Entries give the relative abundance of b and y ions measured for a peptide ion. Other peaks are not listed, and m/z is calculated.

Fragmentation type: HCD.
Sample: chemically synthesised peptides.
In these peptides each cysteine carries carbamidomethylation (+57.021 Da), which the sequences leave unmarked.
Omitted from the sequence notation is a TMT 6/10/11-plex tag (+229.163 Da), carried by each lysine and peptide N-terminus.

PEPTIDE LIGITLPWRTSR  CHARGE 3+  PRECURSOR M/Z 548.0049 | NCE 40
<peaks>
175.119=43 <y1>
260.154=1 <y4^2>
262.151=7 <y2>
343.254=44 <b1>
363.199=17 <y3>
401.720=26 <y6^2>
456.338=26 <b2>
458.262=9 <y7^2>
508.785=7 <y8^2>
513.360=100 <b3>
565.327=3 <y9^2>
593.838=21 <y10^2>
626.444=70 <b4>
640.408=3 <b9^2>
650.380=30 <y11^2>
690.932=1 <b10^2>
705.379=4 <y5>
727.492=60 <b5>
734.448=9 <b11^2>
802.432=23 <y6>
840.576=9 <b6>
915.516=4 <y7>
1016.564=9 <y8>
1186.669=6 <y10>
1299.753=1 <y11>
</peaks>

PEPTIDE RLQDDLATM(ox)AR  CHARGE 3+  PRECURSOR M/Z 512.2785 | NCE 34
<peaks>
175.119=20 <y1>
371.724=60 <b4^2>
429.238=100 <b5^2>
485.780=10 <b6^2>
521.298=20 <b7^2>
565.276=10 <y5>
571.822=10 <b8^2>
678.360=10 <y6>
</peaks>

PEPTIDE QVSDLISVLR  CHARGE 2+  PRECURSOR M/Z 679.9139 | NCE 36
<peaks>
175.119=76 <y1>
288.203=9 <y2>
358.229=70 <b1>
387.271=5 <y3>
457.297=26 <b2>
474.303=10 <y4>
544.329=9 <b3>
587.388=8 <y5>
659.356=100 <b4>
700.472=99 <y6>
772.440=61 <b5>
815.499=9 <y7>
885.524=29 <b6>
902.531=36 <y8>
972.556=32 <b7>
1001.599=48 <y9>
1071.625=10 <b8>
1184.709=16 <b9>
</peaks>

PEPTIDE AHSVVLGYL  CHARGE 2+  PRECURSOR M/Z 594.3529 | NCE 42
<peaks>
132.102=8 <y1>
295.165=15 <y2>
301.207=18 <b1>
312.687=60 <b4^2>
362.221=20 <b5^2>
418.763=1 <b6^2>
438.266=40 <b2>
447.274=3 <b7^2>
525.298=100 <b3>
624.367=86 <b4>
723.435=38 <b5>
836.519=8 <b6>
893.541=11 <b7>
</peaks>

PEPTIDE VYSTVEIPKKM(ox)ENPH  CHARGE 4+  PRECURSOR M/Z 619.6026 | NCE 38
<peaks>
156.077=89 <y1>
253.130=87 <y2>
329.239=52 <b1>
367.172=3 <y3>
485.611=3 <y8^3>
492.302=37 <b2>
496.215=3 <y4>
579.334=44 <b3>
611.720=13 <b10^3>
679.387=8 <y7^2>
680.382=100 <b4>
703.746=7 <b12^3>
727.913=21 <y8^2>
738.447=9 <b9^2>
741.760=31 <b13^3>
779.450=48 <b5>
848.976=4 <y10^2>
908.493=88 <b6>
1021.577=14 <b7>
</peaks>

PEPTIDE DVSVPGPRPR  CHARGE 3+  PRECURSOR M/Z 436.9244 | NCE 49
<peaks>
175.119=22 <y1>
263.166=2 <y4^2>
272.172=20 <y2>
291.677=1 <y5^2>
340.204=10 <y6^2>
345.197=100 <b1>
444.266=51 <b2>
525.326=2 <y4>
531.298=43 <b3>
582.347=2 <y5>
630.366=2 <b4>
679.400=8 <y6>
</peaks>